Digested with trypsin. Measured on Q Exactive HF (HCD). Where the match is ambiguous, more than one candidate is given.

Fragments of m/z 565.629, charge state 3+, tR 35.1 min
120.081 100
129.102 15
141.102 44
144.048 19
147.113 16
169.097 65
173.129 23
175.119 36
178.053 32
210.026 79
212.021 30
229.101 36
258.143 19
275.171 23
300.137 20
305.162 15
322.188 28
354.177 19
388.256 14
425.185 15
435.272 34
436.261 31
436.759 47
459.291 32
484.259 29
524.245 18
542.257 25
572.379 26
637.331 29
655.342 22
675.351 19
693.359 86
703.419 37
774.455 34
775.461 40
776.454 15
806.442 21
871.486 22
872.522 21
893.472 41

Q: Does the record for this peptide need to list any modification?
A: None.

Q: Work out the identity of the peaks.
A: F immonium (120.081), y1 (175.119), y2-NH3 (305.162), y2 (322.188), int. PQQ (354.177), y3 (435.272), b5-H2O (524.245), b5 (542.257), b6-H2O (637.331), b6 (655.342), y5-H2O (675.351), y5 (693.359), y6 (806.442), y7 (893.472)

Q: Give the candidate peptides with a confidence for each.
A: TPQQSIFSLEELFR
Confidence: secure

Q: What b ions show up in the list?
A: b5 and b6.

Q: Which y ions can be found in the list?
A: y1, y2, y3, y5, y6 and y7.